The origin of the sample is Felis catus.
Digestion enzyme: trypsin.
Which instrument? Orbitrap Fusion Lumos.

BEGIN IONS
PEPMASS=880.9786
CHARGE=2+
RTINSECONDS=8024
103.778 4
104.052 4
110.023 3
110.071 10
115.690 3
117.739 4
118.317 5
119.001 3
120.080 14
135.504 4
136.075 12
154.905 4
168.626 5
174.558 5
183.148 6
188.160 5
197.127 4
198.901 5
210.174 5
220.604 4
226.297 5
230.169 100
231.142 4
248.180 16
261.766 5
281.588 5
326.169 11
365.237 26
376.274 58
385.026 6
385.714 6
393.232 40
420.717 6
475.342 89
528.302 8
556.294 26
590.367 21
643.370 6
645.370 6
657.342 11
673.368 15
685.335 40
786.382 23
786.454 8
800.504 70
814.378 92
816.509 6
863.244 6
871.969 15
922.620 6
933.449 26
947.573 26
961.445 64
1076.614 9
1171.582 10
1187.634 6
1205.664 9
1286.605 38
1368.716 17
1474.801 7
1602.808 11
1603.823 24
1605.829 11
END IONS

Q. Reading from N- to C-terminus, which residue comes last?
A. K, lysine.

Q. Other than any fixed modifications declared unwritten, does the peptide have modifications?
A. Yes, specifically a TMT 6/10/11-plex tag on the N-terminus and a TMT 6/10/11-plex tag on K10.

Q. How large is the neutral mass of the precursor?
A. By the relation M = (m/z − 1.00728) × 2, M is 1759.943 Da.

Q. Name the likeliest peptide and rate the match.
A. [TMT6plex]-YYEEFPIDVK[TMT6plex]
Probability correct: 0.99

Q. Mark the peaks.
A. 230.17 -> tag ion, 814.38 -> b4, 475.34 -> y2, 800.50 -> y5, 961.45 -> b5, 376.27 -> y1, 685.34 -> b3, 393.23 -> b1, 1286.61 -> b8, 933.45 -> a5, 947.57 -> y6, 365.24 -> a1, 556.29 -> b2, 786.38 -> a4, 590.37 -> y3, 1368.72 -> y9, 871.97 -> precursor-H2O^2, 120.08 -> imm F, 136.08 -> imm Y, 326.17 -> internal PID, 657.34 -> a3, 1171.58 -> b7, 1205.66 -> y8, 1076.61 -> y7, 528.30 -> a2, 1187.63 -> y8-H2O

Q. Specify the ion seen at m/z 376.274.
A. m/z 376.274 represents y1, namely the last residue (K), charge 1+.